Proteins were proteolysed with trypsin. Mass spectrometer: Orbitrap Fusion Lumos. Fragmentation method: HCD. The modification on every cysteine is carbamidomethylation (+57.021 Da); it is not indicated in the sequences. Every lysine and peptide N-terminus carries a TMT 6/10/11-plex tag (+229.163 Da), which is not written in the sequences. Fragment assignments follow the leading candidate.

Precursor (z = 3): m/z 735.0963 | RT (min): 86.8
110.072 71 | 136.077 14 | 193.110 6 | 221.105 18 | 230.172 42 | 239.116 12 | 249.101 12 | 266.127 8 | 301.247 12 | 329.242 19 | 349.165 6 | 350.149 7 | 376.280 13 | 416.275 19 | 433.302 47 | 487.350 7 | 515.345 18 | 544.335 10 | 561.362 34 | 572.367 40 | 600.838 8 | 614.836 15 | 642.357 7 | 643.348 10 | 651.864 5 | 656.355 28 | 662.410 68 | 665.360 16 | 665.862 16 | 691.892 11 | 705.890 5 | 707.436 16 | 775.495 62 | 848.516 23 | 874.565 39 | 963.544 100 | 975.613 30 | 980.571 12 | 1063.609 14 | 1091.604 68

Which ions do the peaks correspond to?
y1 +K at 376.280; y2 +G at 433.302; y3 +Q at 561.362; y4 +T at 662.410; y5 +L at 775.495; y6 +V at 874.565; y7 +T at 975.613; b1 +V at 329.242; b2 +S at 416.275; b3 +V at 515.345; b4 +G at 572.367; b6 +YL at 848.516; b7 +D at 963.544; b8 +Q at 1091.604; b9++ +H at 614.836; b10++ +T at 665.360; y3-NH3 at 544.335; b10-H2O++ at 656.355; b11-H2O++ at 705.890; a1 at 301.247; a3 at 487.350; a8 at 1063.609; internal HT-H2O at 221.105; internal HT at 239.116; internal QH at 266.127; immonium H at 110.072; immonium Y at 136.077; cleaved tag at 230.172; b10++ M+1 at 665.862

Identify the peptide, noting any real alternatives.
VSVGYLDQHTVLTQGK, 0.99

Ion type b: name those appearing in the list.
b1, b2, b3, b4, b6, b7, b8, b9 and b10.

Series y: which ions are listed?
y1, y2, y3, y4, y5, y6 and y7.

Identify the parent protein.
ABC transporter related (Dhaf_3134, B8G096), residues 66 to 81.